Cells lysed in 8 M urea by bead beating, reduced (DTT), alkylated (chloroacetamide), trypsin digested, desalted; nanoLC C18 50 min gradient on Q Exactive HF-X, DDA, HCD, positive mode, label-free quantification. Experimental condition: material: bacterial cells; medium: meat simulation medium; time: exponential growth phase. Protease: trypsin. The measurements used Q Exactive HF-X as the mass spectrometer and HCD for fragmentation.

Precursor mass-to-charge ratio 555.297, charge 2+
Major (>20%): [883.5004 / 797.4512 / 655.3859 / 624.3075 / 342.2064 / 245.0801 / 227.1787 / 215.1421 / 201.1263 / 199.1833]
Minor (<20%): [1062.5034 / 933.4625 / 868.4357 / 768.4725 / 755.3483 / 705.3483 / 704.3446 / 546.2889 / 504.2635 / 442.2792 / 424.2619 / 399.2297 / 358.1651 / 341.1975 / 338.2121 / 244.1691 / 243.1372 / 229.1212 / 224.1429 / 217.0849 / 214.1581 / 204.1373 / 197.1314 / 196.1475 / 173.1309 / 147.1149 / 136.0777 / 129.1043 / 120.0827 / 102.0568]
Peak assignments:
- y(1), 147.1149
- y(6), 624.3075
- y(7), 755.3483
- y(8), 868.4357
- b(2)-H2O, 224.1429
- b(3)-NH3, 338.2121
- a(2), 214.1581
- parent-H2O^2+, 546.2889
- imm F, 120.0827
Best hit: QLLMSAGFDK
Conf.: 0.90
Molecular formula: C49H80N12O15S
Calculated mass: 1108.5587 Da
Explained intensity: 17%
Taxon: Brochothrix thermosphacta